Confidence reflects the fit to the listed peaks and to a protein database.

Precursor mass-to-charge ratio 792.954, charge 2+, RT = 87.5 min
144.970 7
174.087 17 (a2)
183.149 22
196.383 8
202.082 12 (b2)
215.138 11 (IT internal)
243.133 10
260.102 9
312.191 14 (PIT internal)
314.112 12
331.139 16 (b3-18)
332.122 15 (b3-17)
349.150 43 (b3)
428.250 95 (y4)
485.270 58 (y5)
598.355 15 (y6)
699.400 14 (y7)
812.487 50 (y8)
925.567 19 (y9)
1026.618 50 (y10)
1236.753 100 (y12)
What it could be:
1) NSFPITIITLGPPSK (99%)
Modified residues: none | Molecular formula: C74H121N17O21 | Calculated monoisotopic mass: 1583.8923 Da | Bond coverage: 9 of 14 | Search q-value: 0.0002 | Order taken from the database: N1-S2, P4-I5, P12-K15

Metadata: Organism: Mus musculus. The study examines homozygous knock-in mice carrying the myofibrillar myopathy-associated filamin C p.W2711X truncation to uncover mechanisms of sarcomeric lesion formation. Type I and type II fibers were laser-microdissected from soleus muscle of homozygous and wild-type mice and compared by label-free spectral-counting proteomics. Sample details: material: soleus muscle fiber sarcoplasm, laser-microdissected; extract: tryptic digest. Digestion protease: trypsin. The measurements were made on Q Exactive.